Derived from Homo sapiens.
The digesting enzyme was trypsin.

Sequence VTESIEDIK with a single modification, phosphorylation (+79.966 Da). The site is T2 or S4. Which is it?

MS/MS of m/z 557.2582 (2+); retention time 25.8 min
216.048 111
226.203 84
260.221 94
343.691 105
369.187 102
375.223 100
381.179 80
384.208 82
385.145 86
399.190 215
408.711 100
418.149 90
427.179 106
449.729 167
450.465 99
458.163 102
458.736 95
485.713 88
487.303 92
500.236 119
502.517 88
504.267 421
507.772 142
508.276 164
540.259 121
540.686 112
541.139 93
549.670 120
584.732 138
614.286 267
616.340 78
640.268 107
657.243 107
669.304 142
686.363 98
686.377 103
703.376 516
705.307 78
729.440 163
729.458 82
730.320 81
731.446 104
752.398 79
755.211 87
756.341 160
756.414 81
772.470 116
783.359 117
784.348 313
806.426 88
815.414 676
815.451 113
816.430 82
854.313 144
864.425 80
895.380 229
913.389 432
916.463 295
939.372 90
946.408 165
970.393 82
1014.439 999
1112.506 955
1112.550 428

The modification is placed on S4, which gives VTES[+79.9663]IEDIK. Placement on S4 fits y6 at 784.348 and y7 at 913.389; placement on T2 does not.

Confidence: confident
Ions assigned:
1014.439 → y8
815.414 → y7-H3PO4
913.389 → y7
504.267 → y4
784.348 → y6
916.463 → y8-H3PO4
895.380 → y7-H2O
399.190 → b4-H3PO4
756.341 → b7-H3PO4
854.313 → b7
343.691 → y6-H3PO4^2
686.377 → y6-H3PO4
375.223 → y3
458.736 → y8-H3PO4^2